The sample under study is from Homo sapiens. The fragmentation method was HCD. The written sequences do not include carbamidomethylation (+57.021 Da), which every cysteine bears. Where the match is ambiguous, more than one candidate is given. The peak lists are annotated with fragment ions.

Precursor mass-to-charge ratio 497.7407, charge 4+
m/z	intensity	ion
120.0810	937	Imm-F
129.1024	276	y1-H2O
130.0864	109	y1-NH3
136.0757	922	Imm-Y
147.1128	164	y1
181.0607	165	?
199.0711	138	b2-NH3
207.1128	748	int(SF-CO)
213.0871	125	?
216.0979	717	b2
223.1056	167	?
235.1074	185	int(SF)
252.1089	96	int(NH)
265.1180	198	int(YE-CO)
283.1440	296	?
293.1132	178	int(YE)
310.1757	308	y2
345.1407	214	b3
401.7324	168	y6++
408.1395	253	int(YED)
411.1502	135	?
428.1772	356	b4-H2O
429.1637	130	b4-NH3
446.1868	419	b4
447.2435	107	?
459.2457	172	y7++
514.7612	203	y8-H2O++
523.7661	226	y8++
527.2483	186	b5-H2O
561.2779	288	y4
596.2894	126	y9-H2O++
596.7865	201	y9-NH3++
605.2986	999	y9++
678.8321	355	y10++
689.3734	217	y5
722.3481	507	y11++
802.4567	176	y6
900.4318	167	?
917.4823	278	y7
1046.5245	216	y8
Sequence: SQETVSFYEDLKNHYK
Confidence: 0.99
Modifications: none; Elemental formula: C89H130N22O30; Monoisotopic mass: 1986.9323 Da; Backbone bonds with an ion: 13 of 15; Protein's organism: Homo sapiens; Observed mass: 1986.934 Da; Order not shown by the fragments: S1-Q2, N13-H14